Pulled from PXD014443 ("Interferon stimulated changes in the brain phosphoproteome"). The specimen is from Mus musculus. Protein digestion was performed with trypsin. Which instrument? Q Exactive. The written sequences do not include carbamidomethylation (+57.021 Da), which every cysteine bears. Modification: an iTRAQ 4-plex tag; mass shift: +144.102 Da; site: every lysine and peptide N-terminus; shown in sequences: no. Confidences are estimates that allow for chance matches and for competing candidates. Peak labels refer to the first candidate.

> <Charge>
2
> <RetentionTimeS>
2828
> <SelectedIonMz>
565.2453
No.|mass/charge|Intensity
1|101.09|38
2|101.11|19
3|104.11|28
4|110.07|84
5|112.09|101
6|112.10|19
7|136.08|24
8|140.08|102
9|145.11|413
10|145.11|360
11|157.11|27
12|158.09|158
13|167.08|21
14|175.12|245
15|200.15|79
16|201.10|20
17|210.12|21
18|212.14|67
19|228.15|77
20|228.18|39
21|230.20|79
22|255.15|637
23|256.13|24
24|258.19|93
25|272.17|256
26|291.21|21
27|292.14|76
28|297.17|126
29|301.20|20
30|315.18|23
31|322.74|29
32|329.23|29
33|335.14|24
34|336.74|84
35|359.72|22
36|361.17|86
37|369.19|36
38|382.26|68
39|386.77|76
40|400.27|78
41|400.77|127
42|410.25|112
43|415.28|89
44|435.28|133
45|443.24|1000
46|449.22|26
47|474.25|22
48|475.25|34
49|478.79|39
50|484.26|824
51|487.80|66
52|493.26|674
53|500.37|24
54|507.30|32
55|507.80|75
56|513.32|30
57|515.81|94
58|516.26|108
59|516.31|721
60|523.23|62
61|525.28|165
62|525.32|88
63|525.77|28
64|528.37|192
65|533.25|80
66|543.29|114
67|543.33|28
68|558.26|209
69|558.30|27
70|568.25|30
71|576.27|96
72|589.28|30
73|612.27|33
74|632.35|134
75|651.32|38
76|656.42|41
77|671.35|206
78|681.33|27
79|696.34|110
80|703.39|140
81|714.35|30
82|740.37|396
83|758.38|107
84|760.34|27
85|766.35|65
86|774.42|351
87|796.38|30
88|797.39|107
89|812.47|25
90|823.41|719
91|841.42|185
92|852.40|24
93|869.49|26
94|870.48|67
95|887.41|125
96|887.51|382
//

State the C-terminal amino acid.
Arginine, i.e. R.

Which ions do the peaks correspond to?
y1 +R at 175.12, y2 +P at 272.17, y4 +GN at 443.24, y5 +D at 558.26, y6 +L at 671.35, b1 +M[+15.9949] at 292.14, y1-H2O at 157.11, y1-NH3 at 158.09, y2-NH3 at 255.15, y3-NH3 at 369.19, y7-H3PO4 at 740.37, b2-H3PO4 at 361.17, b3-H3PO4 at 474.25, b4-H3PO4 at 589.28, b6-H3PO4 at 760.34, precursor-H3PO4^2 at 516.26, precursor-CH4SO^2 at 533.25, immonium R-NH3 at 112.09, intact tag at 145.11

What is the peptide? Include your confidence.
  M[+15.9949]S[+79.9663]LDGNPR: 99%

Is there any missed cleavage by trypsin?
Missed sites: 0.

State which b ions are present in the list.
b1.

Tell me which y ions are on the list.
y1, y2, y4, y5 and y6.

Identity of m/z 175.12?
m/z 175.12 is identified as y1, representing the last residue (R), charge 1+.